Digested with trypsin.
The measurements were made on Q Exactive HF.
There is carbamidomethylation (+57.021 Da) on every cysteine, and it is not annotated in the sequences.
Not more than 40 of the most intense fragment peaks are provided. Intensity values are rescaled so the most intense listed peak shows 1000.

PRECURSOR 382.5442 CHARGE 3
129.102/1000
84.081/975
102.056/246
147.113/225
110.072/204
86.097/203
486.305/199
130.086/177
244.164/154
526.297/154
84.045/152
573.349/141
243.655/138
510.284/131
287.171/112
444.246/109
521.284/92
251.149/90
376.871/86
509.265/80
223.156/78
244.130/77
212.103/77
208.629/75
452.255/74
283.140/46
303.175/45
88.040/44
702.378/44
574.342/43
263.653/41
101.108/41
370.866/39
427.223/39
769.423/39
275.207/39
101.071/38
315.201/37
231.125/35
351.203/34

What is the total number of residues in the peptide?
Length: 10 residues.

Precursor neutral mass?
M = (m/z − 1.00728) × 3 = 1144.611 Da.

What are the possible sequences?
KDSIESPNKK
Conf.: 99%

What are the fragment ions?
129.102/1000 y1-H2O
84.081/975 Imm-K-NH3
102.056/246 Imm-E
147.113/225 y1
110.072/204 ?
86.097/203 Imm-L/I
486.305/199 y4
130.086/177 y1-NH3
244.164/154 ?
526.297/154 ?
84.045/152 Imm-E-H2O
573.349/141 ?
243.655/138 y4++
510.284/131 ?
287.171/112 y5++
444.246/109 b4
521.284/92 ?
251.149/90 ?
376.871/86 parent-NH3+++
509.265/80 y9++
223.156/78 ?
244.130/77 b2
212.103/77 ?
208.629/75 ?
452.255/74 ?
283.140/46 ?
303.175/45 ?
88.040/44 Imm-D
702.378/44 y6
574.342/43 ?
263.653/41 ?
101.108/41 a1
370.866/39 ?
427.223/39 b4-NH3
769.423/39 ?
275.207/39 y2
101.071/38 ?
315.201/37 ?
231.125/35 ?
351.203/34 ?

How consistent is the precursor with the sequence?
Since the calculated m/z is 382.5435, the error works out to +1.7 ppm.